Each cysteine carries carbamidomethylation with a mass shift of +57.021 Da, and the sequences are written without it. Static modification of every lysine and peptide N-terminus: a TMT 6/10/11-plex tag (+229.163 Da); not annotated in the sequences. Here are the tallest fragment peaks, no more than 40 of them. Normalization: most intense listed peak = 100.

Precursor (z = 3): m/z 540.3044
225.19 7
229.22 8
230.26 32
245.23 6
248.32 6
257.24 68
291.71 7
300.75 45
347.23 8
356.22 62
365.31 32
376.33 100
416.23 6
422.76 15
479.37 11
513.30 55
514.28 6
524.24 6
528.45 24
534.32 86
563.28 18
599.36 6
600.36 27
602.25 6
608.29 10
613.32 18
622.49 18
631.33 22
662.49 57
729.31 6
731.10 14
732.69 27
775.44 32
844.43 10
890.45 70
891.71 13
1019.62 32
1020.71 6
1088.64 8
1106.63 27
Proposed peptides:
1) WFVLDESHK [99%]
PTMs: only the fixed ones | Chemical formula: C71[13C]8H117N15[15N]2O19 | Error: -0.4 ppm | Matched intensity: 81% | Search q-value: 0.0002 | Protein: PH domain-containing protein (PAPYR_4931, A0ABQ8UIS6) | Location: 40-48 | Residues whose order the peaks leave open: none
What each peak is:
376.33: y1
513.30: y2
257.24: y2++
600.36: y3
300.75: y3++
729.31: y4
365.31: y4++
844.43: y5
422.76: y5++
479.37: y6++
602.25: y8++
416.23: b1
563.28: b2
662.49: b3
775.44: b4
890.45: b5
1019.62: b6
1106.63: b7
622.49: b8++
356.22: y4-H2O++
1088.64: b7-H2O
613.32: b8-H2O++
534.32: precursor-H2O+++
514.28: y2 isotope
1020.71: b6 isotope

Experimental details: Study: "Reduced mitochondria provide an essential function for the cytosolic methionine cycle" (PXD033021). The biological material was derived from Paratrimastix pyriformis. Sample conditions: material: cells; tmt channels: differential centrifugation subcellular fractions (LOPIT). The digest was prepared with trypsin. The measurements used Orbitrap Fusion as the mass spectrometer and CID for fragmentation. Fragments were measured at unit resolution, so match them within 0.5 m/z.